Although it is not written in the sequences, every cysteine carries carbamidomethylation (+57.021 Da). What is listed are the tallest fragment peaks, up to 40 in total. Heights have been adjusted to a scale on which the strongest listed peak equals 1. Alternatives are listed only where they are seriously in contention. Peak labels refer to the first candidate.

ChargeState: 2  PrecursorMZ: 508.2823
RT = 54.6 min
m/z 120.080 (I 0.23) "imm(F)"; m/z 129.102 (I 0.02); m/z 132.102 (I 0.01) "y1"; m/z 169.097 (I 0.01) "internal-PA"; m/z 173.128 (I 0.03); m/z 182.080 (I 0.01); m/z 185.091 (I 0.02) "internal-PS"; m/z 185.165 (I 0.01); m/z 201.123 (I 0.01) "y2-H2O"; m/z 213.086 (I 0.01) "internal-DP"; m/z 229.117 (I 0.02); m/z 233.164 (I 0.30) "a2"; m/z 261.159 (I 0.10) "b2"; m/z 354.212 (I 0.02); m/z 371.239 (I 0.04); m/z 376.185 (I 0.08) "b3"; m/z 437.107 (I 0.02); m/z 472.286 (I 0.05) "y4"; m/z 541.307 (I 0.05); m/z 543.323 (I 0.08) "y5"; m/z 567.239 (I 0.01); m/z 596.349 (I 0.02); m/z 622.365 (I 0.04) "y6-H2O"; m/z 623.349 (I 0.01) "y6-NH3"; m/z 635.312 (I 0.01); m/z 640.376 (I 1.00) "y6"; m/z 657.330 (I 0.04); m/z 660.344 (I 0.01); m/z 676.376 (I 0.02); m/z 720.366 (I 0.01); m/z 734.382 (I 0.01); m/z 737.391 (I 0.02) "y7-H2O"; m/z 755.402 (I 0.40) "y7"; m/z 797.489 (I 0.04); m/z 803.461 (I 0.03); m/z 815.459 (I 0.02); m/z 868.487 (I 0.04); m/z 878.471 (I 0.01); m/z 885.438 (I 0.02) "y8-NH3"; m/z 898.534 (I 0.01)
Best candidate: LFDPARPSL
Posterior probability: 99%
Formula: C47H74N12O13
Theoretical neutral mass: 1014.5498 Da
Precursor mass error: +0.2 ppm
Share of listed intensity explained: 82%
Bond coverage: 5 of 8
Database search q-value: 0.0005
Protein match: ATP-binding cassette sub-family A member 2 (ABCA2, Q9BZC7)

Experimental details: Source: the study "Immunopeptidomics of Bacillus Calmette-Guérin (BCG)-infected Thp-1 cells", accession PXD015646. Recorded for this sample: organism: Homo sapiens infected with Mycobacterium bovis BCG; strain: THP-1; material: macrophage-like cells (PMA-differentiated); treatment: infection with BCG-GFP; extract: HLA class I-bound peptides (W6/32 immunoprecipitation); fraction: pooled odd HPLC fractions. Keep in mind that nobody digested this sample with a protease before measuring it. The mass spectrometer was Orbitrap Fusion Lumos.